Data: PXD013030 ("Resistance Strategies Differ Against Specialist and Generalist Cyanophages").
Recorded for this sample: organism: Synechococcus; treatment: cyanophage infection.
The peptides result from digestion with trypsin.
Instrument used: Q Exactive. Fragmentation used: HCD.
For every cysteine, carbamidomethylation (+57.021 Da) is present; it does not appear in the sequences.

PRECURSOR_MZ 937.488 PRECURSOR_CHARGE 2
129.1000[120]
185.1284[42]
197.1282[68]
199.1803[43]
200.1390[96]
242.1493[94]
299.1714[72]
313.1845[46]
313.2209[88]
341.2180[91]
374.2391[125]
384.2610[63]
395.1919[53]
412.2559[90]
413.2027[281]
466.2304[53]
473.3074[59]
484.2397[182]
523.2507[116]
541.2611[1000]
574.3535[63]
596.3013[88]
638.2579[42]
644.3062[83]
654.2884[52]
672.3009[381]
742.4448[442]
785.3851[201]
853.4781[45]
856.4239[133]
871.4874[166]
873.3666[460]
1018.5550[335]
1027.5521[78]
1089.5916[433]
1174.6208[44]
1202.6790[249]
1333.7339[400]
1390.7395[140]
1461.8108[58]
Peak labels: y3 +NIK (374.2391) | y4 +V (473.3074) | y5 +T (574.3535) | y7 +PA (742.4448) | y8 +E (871.4874) | y9 +F (1018.5550) | y10 +A (1089.5916) | y11 +L (1202.6790) | y13 +GM (1390.7395) | b2 +[Delta:H(2)C(2)]-LG (197.1282) | b4 +TD (413.2027) | b5 +A (484.2397) | b6 +G (541.2611) | b7 +M (672.3009) | b8 +L (785.3851) | b9 +A (856.4239) | y8-H2O (853.4781) | b4-H2O (395.1919) | b5-H2O (466.2304) | b6-H2O (523.2507) | b7-H2O (654.2884) | a7 (644.3062) | LA internal (185.1284)
Candidates: {"[Delta:H(2)C(2)]-LGTDAGMLAFEPATVNIK": "85%"}
PTMs: an acetaldehyde adduct on the N-terminus; Backbone bonds with an ion: 12 of 17; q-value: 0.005; Neutral mass: 1872.961 Da; Order not fixed by the main ion series: L1-G2, T3-D4, P12-A13, N16-K18